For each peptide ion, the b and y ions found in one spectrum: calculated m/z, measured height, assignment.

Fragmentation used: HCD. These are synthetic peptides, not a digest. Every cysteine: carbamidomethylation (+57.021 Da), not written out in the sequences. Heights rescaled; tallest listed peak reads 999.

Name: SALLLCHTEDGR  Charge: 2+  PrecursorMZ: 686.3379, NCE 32
159.076 (160) <b2>
175.119 (110) <y1>
232.140 (689) <y2>
272.160 (999) <b3>
347.167 (90) <y3>
357.662 (70) <y6++>
385.245 (430) <b4>
437.677 (130) <y7++>
476.210 (90) <y4>
494.219 (180) <y8++>
498.329 (100) <b5>
550.761 (210) <y9++>
577.258 (270) <y5>
607.303 (210) <y10++>
642.822 (40) <y11++>
658.359 (30) <b6>
714.317 (789) <y6>
795.418 (40) <b7>
874.347 (989) <y7>
896.466 (30) <b8>
987.431 (679) <y8>
1025.508 (10) <b9>
1100.515 (260) <y9>
1140.535 (120) <b10>
1213.599 (50) <y10>

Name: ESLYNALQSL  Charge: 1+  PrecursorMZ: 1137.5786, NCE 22
330.166 (30) <b3>
347.193 (110) <y3>
460.277 (60) <y4>
493.229 (40) <b4>
531.314 (60) <y5>
607.272 (120) <b5>
645.357 (260) <y6>
678.309 (529) <b6>
791.393 (849) <b7>
808.420 (260) <y7>
919.452 (999) <b8>
921.504 (80) <y8>
1006.484 (629) <b9>

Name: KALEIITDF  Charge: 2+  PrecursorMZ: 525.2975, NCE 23
166.086 (999) <y1>
200.139 (20) <b2>
281.113 (879) <y2>
313.223 (70) <b3>
334.721 (120) <b6++>
382.161 (470) <y3>
385.245 (90) <b7++>
442.266 (140) <b4>
442.758 (70) <b8++>
495.245 (230) <y4>
555.350 (509) <b5>
608.329 (50) <y5>
668.434 (629) <b6>
737.372 (10) <y6>
769.482 (420) <b7>
884.509 (619) <b8>

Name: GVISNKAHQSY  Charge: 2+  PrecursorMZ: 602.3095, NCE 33
157.097 (330) <b2>
182.081 (190) <y1>
269.113 (180) <y2>
270.181 (230) <b3>
357.213 (70) <b4>
397.172 (120) <y3>
404.227 (110) <b8++>
424.206 (50) <y7++>
467.723 (270) <y8++>
468.257 (400) <b9++>
471.256 (10) <b5>
511.773 (210) <b10++>
524.265 (509) <y9++>
534.231 (320) <y4>
573.799 (30) <y10++>
599.351 (20) <b6>
605.268 (160) <y5>
670.388 (160) <b7>
733.363 (150) <y6>
807.447 (380) <b8>
847.406 (250) <y7>
934.438 (999) <y8>
1047.522 (380) <y9>

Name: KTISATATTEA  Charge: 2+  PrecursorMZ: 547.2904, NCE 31
219.098 (729) <y2>
230.150 (999) <b2>
320.145 (648) <y3>
602.351 (648) <b6>
673.388 (540) <b7>
751.347 (324) <y8>
774.436 (972) <b8>
864.431 (459) <y9>
875.483 (702) <b9>

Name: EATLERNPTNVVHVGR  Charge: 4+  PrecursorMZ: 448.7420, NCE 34
175.119 (160) <y1>
201.087 (50) <b2>
232.140 (140) <y2>
234.638 (350) <y4++>
284.172 (190) <y5++>
326.854 (130) <y9+++>
331.209 (360) <y3>
333.706 (30) <y6++>
390.727 (60) <y7++>
416.902 (40) <y11+++>
441.251 (60) <y8++>
459.916 (110) <y12+++>
468.268 (999) <y4>
489.778 (40) <y9++>
497.611 (80) <y13+++>
531.294 (40) <y14+++>
546.799 (20) <y10++>
567.336 (549) <y5>
624.850 (20) <y11++>
666.405 (120) <y6>
689.371 (90) <y12++>
745.913 (40) <y13++>
780.448 (150) <y7>
881.495 (50) <y8>

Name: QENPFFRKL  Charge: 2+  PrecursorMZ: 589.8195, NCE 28
258.108 (346) <b2>
260.197 (38) <y2>
372.151 (154) <b3>
404.247 (423) <y6++>
416.298 (115) <y3>
461.269 (307) <y7++>
524.272 (77) <b8++>
525.790 (38) <y8++>
563.366 (192) <y4>
710.435 (115) <y5>
807.488 (999) <y6>
919.442 (38) <b7>
921.531 (653) <y7>
1050.573 (77) <y8>

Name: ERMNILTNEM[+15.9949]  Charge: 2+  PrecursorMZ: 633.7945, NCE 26
166.053 (589) <y1>
286.151 (40) <b2>
295.096 (300) <y2>
379.205 (20) <b6++>
409.139 (310) <y3>
417.191 (30) <b3>
429.729 (20) <b7++>
486.750 (20) <b8++>
510.186 (430) <y4>
531.234 (120) <b4>
551.271 (140) <b9++>
623.271 (260) <y5>
644.318 (609) <b5>
736.355 (30) <y6>
757.403 (999) <b6>
858.450 (500) <b7>
972.493 (400) <b8>
1101.536 (460) <b9>

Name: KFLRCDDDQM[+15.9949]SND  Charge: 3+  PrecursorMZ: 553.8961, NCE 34
134.045 (230) <y1>
248.088 (150) <y2>
276.171 (20) <b2>
335.120 (40) <y3>
389.255 (10) <b3>
410.710 (30) <b6++>
468.224 (100) <b7++>
525.737 (639) <b8++>
545.356 (20) <b4>
589.767 (999) <b9++>
663.284 (250) <b10++>
706.800 (60) <b11++>
763.822 (20) <b12++>
820.413 (30) <b6>
935.440 (40) <b7>
1050.467 (100) <b8>
1178.526 (30) <b9>

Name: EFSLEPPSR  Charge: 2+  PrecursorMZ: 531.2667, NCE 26
228.632 (30) <y4++>
277.118 (70) <b2>
359.204 (30) <y3>
364.150 (40) <b3>
456.257 (999) <y4>
477.234 (20) <b4>
585.299 (250) <y5>
606.277 (30) <b5>
698.383 (100) <y6>
785.415 (290) <y7>

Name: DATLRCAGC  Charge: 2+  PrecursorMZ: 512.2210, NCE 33
179.048 (999) <y1>
187.071 (460) <b2>
236.070 (709) <y2>
288.119 (230) <b3>
307.107 (50) <y3>
359.171 (20) <b6++>
368.665 (20) <y6++>
419.189 (160) <y7++>
423.200 (20) <b8++>
467.138 (50) <y4>
557.304 (150) <b5>
623.239 (599) <y5>
717.335 (100) <b6>
736.323 (579) <y6>
788.372 (260) <b7>
837.371 (619) <y7>
845.393 (370) <b8>

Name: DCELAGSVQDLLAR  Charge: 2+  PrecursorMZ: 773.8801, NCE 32
175.119 (140) <y1>
246.156 (150) <y2>
276.065 (659) <b2>
359.240 (120) <y3>
405.107 (999) <b3>
472.324 (240) <y4>
518.192 (220) <b4>
587.351 (90) <y5>
589.229 (70) <b5>
646.250 (20) <b6>
715.410 (190) <y6>
733.282 (10) <b7>
814.478 (130) <y7>
901.510 (160) <y8>
958.532 (859) <y9>
1029.569 (719) <y10>
1142.653 (220) <y11>
1271.695 (90) <y12>

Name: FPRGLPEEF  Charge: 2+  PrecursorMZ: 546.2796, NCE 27
166.086 (789) <y1>
286.171 (10) <b5++>
295.129 (100) <y2>
334.698 (150) <b6++>
399.219 (220) <b7++>
401.230 (40) <b3>
424.171 (10) <y3>
458.251 (10) <b4>
463.740 (609) <b8++>
472.745 (20) <y8++>
521.224 (280) <y4>
571.335 (709) <b5>
668.388 (30) <b6>
797.430 (989) <b7>
847.431 (30) <y7>
926.473 (999) <b8>
944.484 (70) <y8>

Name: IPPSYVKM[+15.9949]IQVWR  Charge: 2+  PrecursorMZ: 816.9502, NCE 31
175.119 (50) <y1>
211.144 (130) <b2>
361.198 (20) <y2>
460.267 (10) <y3>
558.292 (20) <b5>
588.325 (20) <y4>
657.361 (30) <b6>
663.355 (20) <y10++>
701.409 (30) <y5>
711.882 (170) <y11++>
760.408 (999) <y12++>
785.456 (180) <b7>
848.445 (30) <y6>
976.540 (50) <y7>
1075.608 (40) <y8>
1238.671 (20) <y9>
1325.703 (30) <y10>
1422.756 (240) <y11>